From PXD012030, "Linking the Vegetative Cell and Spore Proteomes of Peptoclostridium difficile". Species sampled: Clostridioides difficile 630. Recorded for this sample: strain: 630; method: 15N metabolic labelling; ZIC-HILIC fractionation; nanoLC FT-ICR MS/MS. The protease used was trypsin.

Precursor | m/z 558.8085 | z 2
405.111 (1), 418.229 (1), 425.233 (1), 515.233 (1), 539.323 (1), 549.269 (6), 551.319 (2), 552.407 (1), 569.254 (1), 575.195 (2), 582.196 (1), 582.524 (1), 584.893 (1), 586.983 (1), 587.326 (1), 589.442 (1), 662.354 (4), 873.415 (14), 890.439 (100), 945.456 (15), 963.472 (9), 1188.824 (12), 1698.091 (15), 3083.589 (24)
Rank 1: LINNLMVDGK
Probability correct: 0.90
Other contenders: none
Chemical formula: C48H85N13O15S | Monoisotopic mass: 1115.6009 Da | Share of listed intensity explained: 58% | Bond coverage: 4 of 9 | From protein: Small ribosomal subunit protein uS7 (rpsG, Q18CF5) | Residues: 26-35 | Organism: Clostridioides difficile | Stretches of unproven order: V7-K10
Explained peaks: 418.229 y4 | 549.269 y5 | 551.319 b5-NH3 | 662.354 y6 | 873.415 y8-NH3 | 890.439 y8